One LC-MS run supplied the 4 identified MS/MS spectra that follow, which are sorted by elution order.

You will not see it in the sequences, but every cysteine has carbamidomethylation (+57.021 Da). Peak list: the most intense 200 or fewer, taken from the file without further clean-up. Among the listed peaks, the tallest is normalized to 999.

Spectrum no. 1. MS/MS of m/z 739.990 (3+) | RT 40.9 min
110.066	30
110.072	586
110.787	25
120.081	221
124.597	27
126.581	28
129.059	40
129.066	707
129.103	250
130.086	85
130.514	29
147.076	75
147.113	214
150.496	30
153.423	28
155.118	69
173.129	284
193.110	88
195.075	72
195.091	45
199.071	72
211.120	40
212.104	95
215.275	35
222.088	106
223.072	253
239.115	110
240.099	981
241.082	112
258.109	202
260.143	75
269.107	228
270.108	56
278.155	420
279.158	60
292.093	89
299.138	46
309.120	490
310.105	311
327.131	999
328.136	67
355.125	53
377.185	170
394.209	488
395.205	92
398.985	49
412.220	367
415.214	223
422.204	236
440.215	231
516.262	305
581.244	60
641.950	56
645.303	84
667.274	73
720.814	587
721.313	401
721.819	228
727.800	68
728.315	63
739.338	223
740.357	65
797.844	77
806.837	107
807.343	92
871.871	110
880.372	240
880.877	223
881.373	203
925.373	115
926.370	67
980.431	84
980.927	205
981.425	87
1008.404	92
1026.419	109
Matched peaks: y1 at 147.113, y2 at 278.155, y3 at 415.214, y4 at 516.262, y5 at 645.303, y11++ at 720.814, y13++ at 806.837, y14++ at 880.372, y16++ at 980.431, b2 at 258.109, y1-H2O at 129.103, y1-NH3 at 130.086, y2-H2O at 260.143, b2-H2O at 240.099, b2-NH3 at 241.082, b3-H2O at 327.131, b4-H2O at 440.215, int. TH-CO at 211.120, int. TH at 239.115, int. HM at 269.107, H immonium at 110.072, F immonium at 120.081, int. HM iso1 at 270.108, y2 iso1 at 279.158, b3-H2O iso1 at 328.136, y11++ iso1 at 721.313, y11++ iso2 at 721.819, y13++ iso1 at 807.343, y14++ iso1 at 880.877, y14++ iso2 at 881.373, y16++ iso1 at 980.927, y16++ iso2 at 981.425
Best hit: EQSIFGDHRDEEEETHMK at M+1
Chance of being right: 90%
Alternatives: nothing close
Molecular formula: C91H137N27O36S
Neutral mass: 2216.948 Da (M+1 peak)

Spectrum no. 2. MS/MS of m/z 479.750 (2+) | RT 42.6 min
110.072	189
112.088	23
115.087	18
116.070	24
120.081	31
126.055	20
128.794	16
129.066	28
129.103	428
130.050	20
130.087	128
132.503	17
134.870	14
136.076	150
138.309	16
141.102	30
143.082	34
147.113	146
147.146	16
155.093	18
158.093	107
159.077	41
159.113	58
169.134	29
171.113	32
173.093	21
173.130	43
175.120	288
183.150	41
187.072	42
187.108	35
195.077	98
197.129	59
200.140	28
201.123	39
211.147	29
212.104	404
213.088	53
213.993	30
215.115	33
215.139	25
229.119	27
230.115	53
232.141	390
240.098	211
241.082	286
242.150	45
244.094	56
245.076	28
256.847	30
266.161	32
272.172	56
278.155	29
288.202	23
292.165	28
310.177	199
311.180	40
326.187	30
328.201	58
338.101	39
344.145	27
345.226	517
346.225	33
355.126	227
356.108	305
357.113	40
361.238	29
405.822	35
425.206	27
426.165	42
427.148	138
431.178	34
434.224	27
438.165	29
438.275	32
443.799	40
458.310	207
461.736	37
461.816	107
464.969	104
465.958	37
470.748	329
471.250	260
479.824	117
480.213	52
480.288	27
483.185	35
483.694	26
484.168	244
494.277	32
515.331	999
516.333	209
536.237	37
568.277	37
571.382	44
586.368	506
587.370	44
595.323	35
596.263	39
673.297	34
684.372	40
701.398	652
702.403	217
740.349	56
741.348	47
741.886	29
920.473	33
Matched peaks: y1 at 175.120, y2 at 232.141, y3 at 345.226, y4 at 458.310, y5 at 515.331, y6 at 586.368, y7 at 701.398, y1-NH3 at 158.093, y2-NH3 at 215.115, y3-NH3 at 328.201, y7-NH3 at 684.372, b2-H2O at 240.098, b2-NH3 at 241.082, b3-H2O at 355.126, b3-NH3 at 356.108, b4-H2O at 426.165, b4-NH3 at 427.148, b5-H2O at 483.185, b5-NH3 at 484.168, b6-H2O at 596.263, a2 at 230.115, precursor-H2O++ at 470.748, int. AG at 129.066, int. N(deam)A-CO at 159.077, int. GL at 171.113, int. N(deam)A at 187.072, int. AGL at 242.150, int. N(deam)AG at 244.094, int. EN(deam) at 245.076, R-NH3 immonium at 112.088, b3-NH3 iso1 at 357.113, precursor-H2O++ iso1 at 471.250, y5 iso1 at 516.333, y6 iso1 at 587.370, y7 iso1 at 702.403
Best hit: QEN(deam)AGLLGR
Chance of being right: 99%
Alternatives: nothing close
Molecular formula: C39H67N13O15
Neutral mass: 957.485 Da

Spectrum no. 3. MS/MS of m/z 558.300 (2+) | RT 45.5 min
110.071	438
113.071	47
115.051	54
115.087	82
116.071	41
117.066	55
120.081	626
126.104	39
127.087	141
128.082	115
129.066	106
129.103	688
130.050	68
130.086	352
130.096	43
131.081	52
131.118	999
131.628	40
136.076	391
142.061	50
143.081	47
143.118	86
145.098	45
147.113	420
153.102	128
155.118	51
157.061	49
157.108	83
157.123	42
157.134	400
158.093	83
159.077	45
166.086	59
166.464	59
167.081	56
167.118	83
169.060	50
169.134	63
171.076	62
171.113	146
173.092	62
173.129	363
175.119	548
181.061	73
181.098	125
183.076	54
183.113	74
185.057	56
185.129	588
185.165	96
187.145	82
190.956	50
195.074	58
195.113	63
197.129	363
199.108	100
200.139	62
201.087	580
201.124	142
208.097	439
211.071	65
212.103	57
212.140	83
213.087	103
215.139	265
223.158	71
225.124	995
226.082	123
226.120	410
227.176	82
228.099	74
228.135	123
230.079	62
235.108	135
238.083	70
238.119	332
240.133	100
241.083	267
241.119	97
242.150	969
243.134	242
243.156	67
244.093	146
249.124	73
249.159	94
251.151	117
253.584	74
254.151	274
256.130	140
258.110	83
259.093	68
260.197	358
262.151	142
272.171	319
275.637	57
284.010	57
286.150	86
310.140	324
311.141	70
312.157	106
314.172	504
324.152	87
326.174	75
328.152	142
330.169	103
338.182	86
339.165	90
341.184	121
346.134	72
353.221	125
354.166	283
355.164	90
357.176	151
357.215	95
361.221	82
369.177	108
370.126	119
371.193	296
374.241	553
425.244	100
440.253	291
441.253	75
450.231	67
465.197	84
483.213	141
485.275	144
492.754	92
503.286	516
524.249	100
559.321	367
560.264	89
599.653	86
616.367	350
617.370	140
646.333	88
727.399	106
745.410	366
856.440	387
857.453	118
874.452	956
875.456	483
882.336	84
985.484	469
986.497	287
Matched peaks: y1 at 147.113, y2 at 260.197, y3 at 374.241, y4 at 503.286, y5 at 616.367, y6 at 745.410, y7 at 874.452, b2 at 242.150, b3 at 371.193, y1-H2O at 129.103, y1-NH3 at 130.086, y3-NH3 at 357.215, y4-H2O at 485.275, y6-H2O at 727.399, y7-H2O at 856.440, y8-NH3 at 985.484, y8-H2O++ at 492.754, b2-NH3 at 225.124, b3-NH3 at 354.166, b4-NH3 at 483.213, int. IEN-H2O at 339.165, int. IEN at 357.176, b2 iso1 at 243.156, y5 iso1 at 617.370, y7 iso1 at 875.456
Best hit: LQQ(deam)EIENLK
Chance of being right: 98%
Alternatives: nothing close
Molecular formula: C48H82N12O18
Neutral mass: 1114.585 Da

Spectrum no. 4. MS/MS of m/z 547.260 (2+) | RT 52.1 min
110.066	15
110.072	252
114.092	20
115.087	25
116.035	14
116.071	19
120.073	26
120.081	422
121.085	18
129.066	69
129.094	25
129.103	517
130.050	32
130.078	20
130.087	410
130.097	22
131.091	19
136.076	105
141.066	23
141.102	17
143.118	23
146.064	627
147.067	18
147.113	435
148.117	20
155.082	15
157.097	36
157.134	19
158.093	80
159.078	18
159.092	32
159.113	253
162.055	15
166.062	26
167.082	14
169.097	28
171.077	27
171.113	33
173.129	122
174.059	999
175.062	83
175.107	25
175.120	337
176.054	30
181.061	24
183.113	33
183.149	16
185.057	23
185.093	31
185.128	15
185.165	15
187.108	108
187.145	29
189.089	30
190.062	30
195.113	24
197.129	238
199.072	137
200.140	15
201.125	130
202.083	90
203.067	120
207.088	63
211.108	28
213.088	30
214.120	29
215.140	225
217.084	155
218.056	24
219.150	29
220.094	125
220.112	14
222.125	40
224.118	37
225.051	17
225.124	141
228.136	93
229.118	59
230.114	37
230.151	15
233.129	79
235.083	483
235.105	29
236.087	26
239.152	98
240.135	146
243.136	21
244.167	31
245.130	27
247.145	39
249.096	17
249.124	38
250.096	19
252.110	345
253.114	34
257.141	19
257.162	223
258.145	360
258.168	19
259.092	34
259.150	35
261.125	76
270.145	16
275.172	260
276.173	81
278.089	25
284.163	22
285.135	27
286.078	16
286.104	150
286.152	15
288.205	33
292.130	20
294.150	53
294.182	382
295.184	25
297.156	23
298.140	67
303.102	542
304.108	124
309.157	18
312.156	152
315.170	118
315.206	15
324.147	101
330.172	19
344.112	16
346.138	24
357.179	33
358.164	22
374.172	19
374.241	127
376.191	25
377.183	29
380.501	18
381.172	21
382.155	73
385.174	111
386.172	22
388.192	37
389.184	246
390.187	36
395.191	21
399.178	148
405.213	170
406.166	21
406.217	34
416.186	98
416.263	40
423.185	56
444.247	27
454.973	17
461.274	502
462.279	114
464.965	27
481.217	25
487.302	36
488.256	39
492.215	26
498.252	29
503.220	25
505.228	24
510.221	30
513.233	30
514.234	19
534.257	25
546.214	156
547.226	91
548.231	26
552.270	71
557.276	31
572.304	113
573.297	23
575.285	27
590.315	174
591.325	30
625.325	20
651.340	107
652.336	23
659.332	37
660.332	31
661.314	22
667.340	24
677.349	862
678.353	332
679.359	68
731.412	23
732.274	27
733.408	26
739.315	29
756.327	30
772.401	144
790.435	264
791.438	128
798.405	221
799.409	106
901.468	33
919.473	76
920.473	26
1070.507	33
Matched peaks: y1 at 147.113, y2 at 275.172, y3 at 374.241, y4 at 461.274, y5 at 590.315, y6 at 677.349, y7 at 790.435, y8 at 919.473, y1-H2O at 129.103, y1-NH3 at 130.087, y2-H2O at 257.162, y2-NH3 at 258.145, y4-NH3 at 444.247, y5-H2O at 572.304, y6-H2O at 659.332, y6-H2O++ at 330.172, y8-H2O at 901.468, a3 at 389.184, int. SVQ-H2O at 297.156, int. SVQ at 315.170, y1-NH3 iso1 at 131.091, y1 iso1 at 148.117, y2-H2O iso1 at 258.168, y2-NH3 iso1 at 259.150, a3 iso1 at 390.187, y4 iso1 at 462.279, y6-H2O iso1 at 660.332, y6 iso1 at 678.353, y6 iso2 at 679.359, y7 iso1 at 791.438, y8 iso1 at 920.473
Best hit: (carb)-MELSESVQK
Chance of being right: 90%
Alternatives: nothing close
Molecular formula: C44H76N12O18S
Neutral mass: 1092.505 Da

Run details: The sample analysed here came from Homo sapiens. Proteolysis was carried out with trypsin. Which fragmentation method? HCD.